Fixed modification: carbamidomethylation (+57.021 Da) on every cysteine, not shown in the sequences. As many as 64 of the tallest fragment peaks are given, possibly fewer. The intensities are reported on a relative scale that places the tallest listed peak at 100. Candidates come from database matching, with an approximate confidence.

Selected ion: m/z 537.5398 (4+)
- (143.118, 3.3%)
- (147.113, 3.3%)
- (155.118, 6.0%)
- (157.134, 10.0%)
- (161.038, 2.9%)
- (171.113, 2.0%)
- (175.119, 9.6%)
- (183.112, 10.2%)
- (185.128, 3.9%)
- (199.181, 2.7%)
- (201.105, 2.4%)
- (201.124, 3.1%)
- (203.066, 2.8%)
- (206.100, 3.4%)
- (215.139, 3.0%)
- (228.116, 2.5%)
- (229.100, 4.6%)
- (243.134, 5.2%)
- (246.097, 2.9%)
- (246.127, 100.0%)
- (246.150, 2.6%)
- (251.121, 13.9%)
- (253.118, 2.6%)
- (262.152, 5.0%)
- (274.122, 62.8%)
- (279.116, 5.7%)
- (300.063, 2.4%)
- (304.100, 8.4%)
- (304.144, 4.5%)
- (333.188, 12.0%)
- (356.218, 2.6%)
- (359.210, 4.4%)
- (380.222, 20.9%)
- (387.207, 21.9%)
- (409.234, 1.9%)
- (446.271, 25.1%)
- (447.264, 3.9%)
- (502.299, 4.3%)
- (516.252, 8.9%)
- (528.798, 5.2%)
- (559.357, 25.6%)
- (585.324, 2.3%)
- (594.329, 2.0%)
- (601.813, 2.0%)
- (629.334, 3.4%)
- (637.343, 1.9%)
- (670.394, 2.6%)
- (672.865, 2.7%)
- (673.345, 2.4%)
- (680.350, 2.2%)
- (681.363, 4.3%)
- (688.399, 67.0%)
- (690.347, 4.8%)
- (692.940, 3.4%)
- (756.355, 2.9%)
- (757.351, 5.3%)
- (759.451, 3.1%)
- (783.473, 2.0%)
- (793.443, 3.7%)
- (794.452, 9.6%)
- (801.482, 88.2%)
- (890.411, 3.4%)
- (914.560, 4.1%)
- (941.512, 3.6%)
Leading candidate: VALENYLAALQSDPPRPHR, probability 0.90
Error: +0.8 ppm
Cleavages seen: 8 of 18
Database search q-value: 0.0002
From protein: Amyloid beta precursor like protein 2 (APLP2, F1N226)
Residues: 474-492
Organism: Bos taurus
Matched peaks: 143.118 is a2, 171.113 is b2, 175.119 is y1, 380.222 is y6++, 409.234 is y3, 601.813 is y10++, 637.343 is y11++, 672.865 is y12++, 690.347 is b6, 759.451 is y6

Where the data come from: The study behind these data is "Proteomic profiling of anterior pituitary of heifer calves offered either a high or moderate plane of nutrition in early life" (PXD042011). Species of origin: Bos taurus. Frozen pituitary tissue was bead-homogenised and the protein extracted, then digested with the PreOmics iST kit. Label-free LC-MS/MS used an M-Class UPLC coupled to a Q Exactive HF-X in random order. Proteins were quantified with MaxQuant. The sample: material: anterior pituitary; time: 21 weeks of age. The enzyme used for digestion was trypsin. How were the ions fragmented? By HCD.